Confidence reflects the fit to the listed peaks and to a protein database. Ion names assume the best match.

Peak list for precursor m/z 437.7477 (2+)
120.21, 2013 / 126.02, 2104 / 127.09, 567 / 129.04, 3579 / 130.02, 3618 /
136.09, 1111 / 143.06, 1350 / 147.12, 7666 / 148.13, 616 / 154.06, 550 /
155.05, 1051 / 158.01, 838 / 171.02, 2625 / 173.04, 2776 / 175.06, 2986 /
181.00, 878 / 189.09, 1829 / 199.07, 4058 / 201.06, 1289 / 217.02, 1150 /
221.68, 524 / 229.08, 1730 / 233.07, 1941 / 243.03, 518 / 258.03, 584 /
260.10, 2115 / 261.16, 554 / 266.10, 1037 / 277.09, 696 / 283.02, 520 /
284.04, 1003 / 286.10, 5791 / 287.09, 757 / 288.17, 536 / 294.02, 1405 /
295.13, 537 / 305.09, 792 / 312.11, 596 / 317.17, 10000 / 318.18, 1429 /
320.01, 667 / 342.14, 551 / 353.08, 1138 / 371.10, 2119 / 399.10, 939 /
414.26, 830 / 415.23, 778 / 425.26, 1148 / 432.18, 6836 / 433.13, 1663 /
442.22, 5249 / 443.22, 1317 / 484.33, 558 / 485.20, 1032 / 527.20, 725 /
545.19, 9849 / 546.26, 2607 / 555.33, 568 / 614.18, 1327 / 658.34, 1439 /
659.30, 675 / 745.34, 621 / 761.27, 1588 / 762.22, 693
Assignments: 147.12 = y1 +K, 260.10 = y2 +L, 317.17 = y3 +G, 432.18 = y4 +D, 545.19 = y5 +L, 658.34 = y6 +I, 745.34 = y7 +S, 217.02 = b2 +ES, 129.04 = y1-H2O, 130.02 = y1-NH3, 243.03 = y2-NH3, 527.20 = y5-H2O, 199.07 = b2-H2O, 312.11 = b3-H2O, 425.26 = b4-H2O, 189.09 = a2, 433.13 = y4 iso1, 546.26 = y5 iso1, 659.30 = y6 iso1
Hits:
#1 ESILDGLK (fairly high)
Molecular formula: C38H67N9O14
Calculated mass: 873.4807 Da
Precursor error: +0.1 ppm
Explained intensity: 50%
Neutral mass: 873.481 Da
Stretches of unproven order: none

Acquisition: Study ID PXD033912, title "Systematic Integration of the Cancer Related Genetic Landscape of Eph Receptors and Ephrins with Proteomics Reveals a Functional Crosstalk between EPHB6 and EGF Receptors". Organism: Homo sapiens. Recorded for this sample: strain: HEK293 Flp-In T-REx; material: cells; extract: streptavidin pulldown (BioID). Instrument of acquisition: Orbitrap Fusion. Expect fragment mass errors of up to 0.5 m/z.